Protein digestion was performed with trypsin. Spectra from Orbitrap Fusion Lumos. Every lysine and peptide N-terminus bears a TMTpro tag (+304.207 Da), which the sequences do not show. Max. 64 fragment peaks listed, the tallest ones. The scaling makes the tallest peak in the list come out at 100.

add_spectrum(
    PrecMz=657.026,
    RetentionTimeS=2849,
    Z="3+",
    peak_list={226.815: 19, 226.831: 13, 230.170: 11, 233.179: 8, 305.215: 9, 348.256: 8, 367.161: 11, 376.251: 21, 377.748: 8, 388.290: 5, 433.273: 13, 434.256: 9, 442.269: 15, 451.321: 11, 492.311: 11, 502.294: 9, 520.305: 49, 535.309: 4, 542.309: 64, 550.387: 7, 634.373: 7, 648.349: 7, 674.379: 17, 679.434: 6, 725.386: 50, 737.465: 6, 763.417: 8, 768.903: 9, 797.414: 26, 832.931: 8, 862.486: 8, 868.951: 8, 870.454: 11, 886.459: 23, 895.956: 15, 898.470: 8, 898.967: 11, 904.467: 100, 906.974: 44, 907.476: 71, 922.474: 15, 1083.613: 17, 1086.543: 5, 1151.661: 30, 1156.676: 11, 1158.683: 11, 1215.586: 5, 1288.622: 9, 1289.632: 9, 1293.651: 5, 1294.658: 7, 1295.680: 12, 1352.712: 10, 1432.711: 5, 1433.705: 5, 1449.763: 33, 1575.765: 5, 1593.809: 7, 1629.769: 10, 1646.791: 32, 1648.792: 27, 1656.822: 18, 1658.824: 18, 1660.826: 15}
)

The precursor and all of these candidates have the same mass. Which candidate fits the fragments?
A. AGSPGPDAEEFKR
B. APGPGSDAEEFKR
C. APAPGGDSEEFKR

Best fit: A

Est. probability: 0.99
Fragment assignments:
305.215	intact tag
348.256	a(1)
367.161	internal PGPD
376.251	b(1)
377.748	y(3)++
433.273	b(2)
442.269	y(4)++
492.311	a(3)
502.294	b(3)-H2O
520.305	b(3)
542.309	y(6)++
648.349	y(8)++
674.379	b(5)
725.386	y(10)++
737.465	y(3)-NH3
768.903	y(11)++
797.414	y(12)++
886.459	b(7)
1083.613	y(6)
1086.543	b(9)
1215.586	b(10)
1295.680	y(8)
1352.712	y(9)
1449.763	y(10)
1593.809	y(12)